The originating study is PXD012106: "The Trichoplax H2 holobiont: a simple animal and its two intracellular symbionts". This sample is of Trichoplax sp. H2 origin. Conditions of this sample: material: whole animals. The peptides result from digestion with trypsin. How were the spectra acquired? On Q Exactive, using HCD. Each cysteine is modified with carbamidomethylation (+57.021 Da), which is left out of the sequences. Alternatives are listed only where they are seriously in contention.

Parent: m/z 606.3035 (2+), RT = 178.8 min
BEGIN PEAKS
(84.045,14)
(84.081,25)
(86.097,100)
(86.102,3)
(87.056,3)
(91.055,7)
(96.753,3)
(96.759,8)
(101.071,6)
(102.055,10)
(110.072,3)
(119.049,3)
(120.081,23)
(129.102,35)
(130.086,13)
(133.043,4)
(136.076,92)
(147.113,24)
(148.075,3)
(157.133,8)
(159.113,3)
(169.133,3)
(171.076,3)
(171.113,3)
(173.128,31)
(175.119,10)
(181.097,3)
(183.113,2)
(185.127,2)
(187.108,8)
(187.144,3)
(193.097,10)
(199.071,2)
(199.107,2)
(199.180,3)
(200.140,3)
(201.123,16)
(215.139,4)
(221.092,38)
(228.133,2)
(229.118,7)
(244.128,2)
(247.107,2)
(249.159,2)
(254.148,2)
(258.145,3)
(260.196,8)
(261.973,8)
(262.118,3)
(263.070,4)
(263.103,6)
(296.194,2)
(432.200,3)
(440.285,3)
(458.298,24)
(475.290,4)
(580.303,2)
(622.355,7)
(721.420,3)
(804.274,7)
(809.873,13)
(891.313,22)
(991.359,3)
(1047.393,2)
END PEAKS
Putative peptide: IDDM[Oxidation]VFSLQK
Certainty: 99%
PTMs: oxidation on M4
Elemental formula: C53H86N12O18S
Monoisotopic mass: 1210.5904 Da
Error: +1.7 ppm
Cleavages seen: 5 of 9
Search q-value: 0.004
Protein match: Mitochondrial-processing peptidase subunit beta (TRIADDRAFT_63547, B3RIC4)
Observed mass: 1210.592 Da
Peaks accounted for:
mz,ion
84.045,imm. Q-NH3
84.081,imm. K-NH3
86.097,imm. L/I
101.071,imm. Q
120.081,imm. F
129.102,y1-H2O
130.086,y1-NH3
147.113,y1
201.123,a2
229.118,b2
258.145,y2-NH3
475.290,y4
622.355,y5
721.420,y6